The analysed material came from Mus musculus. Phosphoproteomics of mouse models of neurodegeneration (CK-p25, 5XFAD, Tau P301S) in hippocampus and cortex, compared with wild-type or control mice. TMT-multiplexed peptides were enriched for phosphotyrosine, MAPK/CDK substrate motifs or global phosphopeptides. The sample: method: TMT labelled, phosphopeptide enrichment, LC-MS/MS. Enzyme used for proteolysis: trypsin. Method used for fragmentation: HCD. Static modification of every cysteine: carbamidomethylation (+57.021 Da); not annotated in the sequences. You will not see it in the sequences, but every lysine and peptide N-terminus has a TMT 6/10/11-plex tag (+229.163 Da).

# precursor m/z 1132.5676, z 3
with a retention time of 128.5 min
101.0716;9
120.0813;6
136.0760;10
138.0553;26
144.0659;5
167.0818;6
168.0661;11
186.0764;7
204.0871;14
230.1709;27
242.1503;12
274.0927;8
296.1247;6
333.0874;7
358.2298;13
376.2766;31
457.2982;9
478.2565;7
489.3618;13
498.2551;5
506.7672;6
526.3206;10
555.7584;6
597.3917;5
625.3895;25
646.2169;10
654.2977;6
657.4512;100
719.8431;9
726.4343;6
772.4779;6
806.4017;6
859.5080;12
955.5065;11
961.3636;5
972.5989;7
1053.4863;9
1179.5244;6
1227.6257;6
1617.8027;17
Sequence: QVS[+79.9663]VTNDGSQLGALVPSECGDLSDPALK [98%]
Modifications: phosphorylation on S3
Formula: C135[13C]8H238N35[15N]2O53PS
Share of listed intensity explained: 70%
Cleavages seen: 10 of 27
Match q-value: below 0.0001
Organism: Mus musculus
Precursor neutral mass: 3394.681 Da
Order not shown by the fragments: S3-D7, G8-V15, P16-D21, P25-A26
Marked peaks: imm. Q (101.07); cleaved tag (230.17); int. QL (242.15); int. CGD (333.09); b1 (358.23); y1 (376.28); b2 (457.30); y2 (489.36); b3-H3PO4 (526.32); b4-H3PO4 (625.39); int. PSECGD (646.22); y4 (657.45); b5-H3PO4 (726.43); y5 (772.48); b5-H2O (806.40); y6 (859.51); b7-H3PO4 (955.51); y7 (972.60); b7 (1053.49); b9-H2O (1179.52); b10-H3PO4 (1227.63); y13 (1617.80)